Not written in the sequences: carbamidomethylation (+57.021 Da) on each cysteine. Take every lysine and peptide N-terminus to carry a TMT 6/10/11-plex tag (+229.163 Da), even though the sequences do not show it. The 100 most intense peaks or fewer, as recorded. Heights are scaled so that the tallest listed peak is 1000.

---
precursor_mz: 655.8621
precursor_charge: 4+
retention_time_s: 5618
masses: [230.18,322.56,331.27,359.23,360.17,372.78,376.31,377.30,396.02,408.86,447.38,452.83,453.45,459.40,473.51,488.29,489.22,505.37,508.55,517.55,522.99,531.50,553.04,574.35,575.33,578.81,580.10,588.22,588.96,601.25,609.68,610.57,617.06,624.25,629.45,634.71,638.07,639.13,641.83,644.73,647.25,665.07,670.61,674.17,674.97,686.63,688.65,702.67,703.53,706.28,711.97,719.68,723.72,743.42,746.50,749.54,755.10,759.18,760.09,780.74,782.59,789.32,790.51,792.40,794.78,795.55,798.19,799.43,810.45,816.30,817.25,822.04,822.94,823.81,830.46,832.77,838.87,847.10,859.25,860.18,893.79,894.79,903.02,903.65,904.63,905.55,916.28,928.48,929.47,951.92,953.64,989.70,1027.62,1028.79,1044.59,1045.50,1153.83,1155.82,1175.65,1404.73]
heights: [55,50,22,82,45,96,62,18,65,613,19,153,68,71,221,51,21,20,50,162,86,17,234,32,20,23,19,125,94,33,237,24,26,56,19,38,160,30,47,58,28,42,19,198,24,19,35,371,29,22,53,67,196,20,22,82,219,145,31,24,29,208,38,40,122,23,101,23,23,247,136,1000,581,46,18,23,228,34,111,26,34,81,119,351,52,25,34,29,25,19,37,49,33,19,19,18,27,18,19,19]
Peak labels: 331.27 a1, 359.23 b1, 376.31 y1, 377.30 y1+i, 408.86 b5²⁺, 452.83 y4²⁺, 473.51 b6²⁺, 488.29 b2, 489.22 b2+i, 517.55 y5²⁺, 522.99 b7²⁺, 553.04 y6²⁺, 588.22 b8²⁺, 609.68 y7²⁺, 638.07 b9²⁺, 674.17 y8²⁺, 702.67 b10²⁺, 723.72 y9²⁺, 755.10 y16³⁺, 759.18 b11²⁺, 789.32 y10²⁺, 794.78 b12²⁺, 816.30 b5, 817.25 b5+i, 838.87 y11²⁺, 859.25 b13²⁺, 903.02 y12²⁺, 928.48 b6-NH3, 1175.65 b8
Rank 1: EERGDEVMVELAENGKK
Confidence in the match: almost certain
Molecular formula: C103[13C]12H193N26[15N]3O37S | Calculated mass: 2619.4147 Da | Backbone bonds with an ion: 12 of 16 | Source protein: Myosin-10 (MYH10, P35580) | Protein's organism: Homo sapiens | Observed mass: 2619.419 Da

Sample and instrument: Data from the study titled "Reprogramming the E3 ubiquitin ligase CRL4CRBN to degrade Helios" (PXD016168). The sample is from Homo sapiens. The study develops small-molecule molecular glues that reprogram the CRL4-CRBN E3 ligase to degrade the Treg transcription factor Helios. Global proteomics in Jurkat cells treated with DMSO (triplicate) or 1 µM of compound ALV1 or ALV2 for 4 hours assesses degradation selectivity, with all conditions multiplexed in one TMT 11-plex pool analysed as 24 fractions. Conditions of this sample: run type: fraction series; strain: Jurkat; material: cells; health: T-cell acute lymphoblastic leukemia cell line; time: 4 hours; tmt channels: vehicle (DMSO) x3, ALV1 1 µM, ALV2 1 µM; fraction: 12. Proteins were cut into peptides with trypsin. The instrument was Orbitrap Fusion Lumos, and the fragmentation method was CID. Low-resolution MS/MS; allow 0.5 m/z on fragment masses.